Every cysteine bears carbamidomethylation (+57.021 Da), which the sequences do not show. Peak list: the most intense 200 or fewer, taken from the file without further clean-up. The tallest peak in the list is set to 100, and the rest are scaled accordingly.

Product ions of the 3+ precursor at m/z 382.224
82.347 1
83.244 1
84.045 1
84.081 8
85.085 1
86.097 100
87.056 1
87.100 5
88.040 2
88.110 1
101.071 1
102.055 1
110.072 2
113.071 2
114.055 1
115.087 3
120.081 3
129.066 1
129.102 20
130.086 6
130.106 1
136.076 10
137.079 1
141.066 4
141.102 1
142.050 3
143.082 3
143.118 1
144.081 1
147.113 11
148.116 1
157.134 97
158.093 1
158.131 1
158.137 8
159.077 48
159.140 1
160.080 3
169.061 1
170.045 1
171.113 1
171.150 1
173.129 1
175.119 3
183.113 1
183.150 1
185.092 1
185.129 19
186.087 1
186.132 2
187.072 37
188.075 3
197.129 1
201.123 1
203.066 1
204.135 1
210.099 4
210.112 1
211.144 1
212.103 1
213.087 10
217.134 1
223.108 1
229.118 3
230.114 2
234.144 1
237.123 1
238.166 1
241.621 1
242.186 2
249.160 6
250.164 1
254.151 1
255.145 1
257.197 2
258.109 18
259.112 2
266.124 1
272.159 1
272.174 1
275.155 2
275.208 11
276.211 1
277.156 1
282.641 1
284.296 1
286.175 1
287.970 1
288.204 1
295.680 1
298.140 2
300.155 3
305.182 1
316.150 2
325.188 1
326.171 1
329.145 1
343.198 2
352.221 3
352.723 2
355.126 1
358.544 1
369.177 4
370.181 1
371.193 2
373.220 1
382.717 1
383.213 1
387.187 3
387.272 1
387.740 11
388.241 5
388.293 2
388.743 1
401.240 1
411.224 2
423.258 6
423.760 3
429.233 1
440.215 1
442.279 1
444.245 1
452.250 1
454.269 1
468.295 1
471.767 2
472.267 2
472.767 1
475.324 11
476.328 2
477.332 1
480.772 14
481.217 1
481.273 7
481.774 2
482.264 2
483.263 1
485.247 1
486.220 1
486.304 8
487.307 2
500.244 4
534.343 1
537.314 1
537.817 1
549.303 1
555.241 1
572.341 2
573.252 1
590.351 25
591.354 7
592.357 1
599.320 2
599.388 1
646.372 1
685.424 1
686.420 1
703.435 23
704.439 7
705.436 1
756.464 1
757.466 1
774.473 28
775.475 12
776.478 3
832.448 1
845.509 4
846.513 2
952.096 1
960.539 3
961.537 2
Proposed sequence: ALN[+0.9840]AALDSIKK (99%)
Calculated monoisotopic mass: 1143.6499 Da; Share of listed intensity explained: 85%; From protein: DNA-binding protein HU family (hupB3, Q0K1U9); Measured neutral mass: 1143.650 Da; Residues whose order the peaks leave open: none
Peak identities:
84.08	K-NH3 immonium
85.09	K-NH3 immonium 13C
86.10	L/I immonium
87.10	L/I immonium 13C
88.04	D immonium
115.09	internal AA-CO
129.10	y1-H2O
130.09	y1-NH3
130.11	y1-H2O 13C
143.08	internal AA
147.11	y1
148.12	y1 13C
157.13	a2
158.14	a2 13C
159.08	internal N[+0.9840]A-CO
159.14	a2 13C2
160.08	internal N[+0.9840]A-CO 13C
173.13	internal SI-CO
183.11	internal SI-H2O
185.13	b2
186.13	b2 13C
187.07	internal N[+0.9840]A
188.08	internal N[+0.9840]A 13C
201.12	internal SI
203.07	internal DS
229.12	internal LN[+0.9840]
238.17	y4²⁺
242.19	internal IK
257.20	y2-H2O
258.11	internal N[+0.9840]AA
259.11	internal N[+0.9840]AA 13C
272.16	a3
275.21	y2
276.21	y2 13C
295.68	y5²⁺
298.14	internal LDS-H2O
300.16	b3
316.15	internal LDS
343.20	a4
352.22	y6²⁺
352.72	y6²⁺ 13C
358.54	y10³⁺
371.19	b4
387.19	internal ALDS
387.74	y7²⁺
388.24	y7²⁺ 13C
388.29	y3
388.74	y7²⁺ 13C2
423.26	y8²⁺
423.76	y8²⁺ 13C
429.23	internal LDSI
444.25	internal DSIK
471.77	y9-H2O²⁺
472.27	y9-H2O²⁺ 13C
472.77	y9-H2O²⁺ 13C2
475.32	y4
476.33	y4 13C
477.33	y4 13C2
480.77	y9²⁺
481.27	y9²⁺ 13C
481.77	y9²⁺ 13C2
537.31	y10²⁺
537.82	y10²⁺ 13C
572.34	y5-H2O
590.35	y5
591.35	y5 13C
592.36	y5 13C2
685.42	y6-H2O
703.44	y6
704.44	y6 13C
705.44	y6 13C2
756.46	y7-H2O
757.47	y7-H2O 13C
774.47	y7
775.48	y7 13C
776.48	y7 13C2
845.51	y8
846.51	y8 13C
960.54	y9
961.54	y9 13C

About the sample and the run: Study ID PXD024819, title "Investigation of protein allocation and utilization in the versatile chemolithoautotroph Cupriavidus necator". The sample comes from Cupriavidus necator H16. Sample details: strain: H16 (DSM 428); genome: GCA_000009285.2; material: whole cells; setting: chemostat steady state; medium: minimal medium, ammonium limitation (fructose carbon source); dilution rate: 0.20 per hour. Enzymatic digestion was performed using trypsin. Instrument: Q Exactive HF, HCD.